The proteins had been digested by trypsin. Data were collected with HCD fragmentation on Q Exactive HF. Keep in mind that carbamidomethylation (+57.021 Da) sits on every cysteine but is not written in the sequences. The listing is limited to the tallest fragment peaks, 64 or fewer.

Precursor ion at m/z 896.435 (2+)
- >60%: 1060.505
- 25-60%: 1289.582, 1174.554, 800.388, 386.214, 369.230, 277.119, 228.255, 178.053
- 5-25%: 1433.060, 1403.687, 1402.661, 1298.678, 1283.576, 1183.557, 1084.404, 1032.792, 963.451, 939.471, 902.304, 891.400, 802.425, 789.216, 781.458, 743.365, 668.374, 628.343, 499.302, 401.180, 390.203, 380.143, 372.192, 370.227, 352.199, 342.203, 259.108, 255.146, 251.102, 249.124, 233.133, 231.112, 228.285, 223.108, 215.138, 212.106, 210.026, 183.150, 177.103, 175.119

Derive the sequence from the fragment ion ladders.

The precursor sits at m/z 896.435 with charge 2+, so the neutral mass is 1790.855 Da.

Starting from water plus a proton (19.018), the y series reads from the C-terminus:
y1 175.119: +156.101 = R
y3 386.214: +211.095 = possibly N + P
y4 499.302: +113.088 = L/I
y5 628.343: +129.041 = E
y6 743.365: +115.022 = D
y7 800.388: +57.023 = G
y8 963.451: +163.063 = Y
y9 1060.505: +97.054 = P
y10 1174.554: +114.049 = N
y11 1289.582: +115.028 = D
y12 1402.661: +113.079 = L/I
What remains between the final y ion and the whole peptide (MH+)? 389.20 = a gap (residues unknown)

Reading from the N-terminal end, the b series starts at a proton (1.007):
b2 277.119: +276.112 = possibly E + F
b3 390.203: +113.084 = L/I

Together the steps give [276.112]LLDNPYGDEL[211.095]R, with each open stretch written as its mass. L stands for leucine or isoleucine, which have the same mass.

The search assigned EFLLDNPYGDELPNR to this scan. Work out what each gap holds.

276.112 Da is EF, whose residues add up to 276.111.
211.095 Da is PN, whose residues add up to 211.096.
Peptide mass: 1790.848 Da (calculated).

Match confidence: very high, 99%
Identified fragments: 175.119 y1, 249.124 a2, 259.108 b2-18, 277.119 b2, 342.203 internal-LLD, 372.192 b3-18, 386.214 y3, 390.203 b3, 499.302 y4, 628.343 y5, 743.365 y6, 800.388 y7, 963.451 y8, 1060.505 y9, 1174.554 y10, 1289.582 y11, 1402.661 y12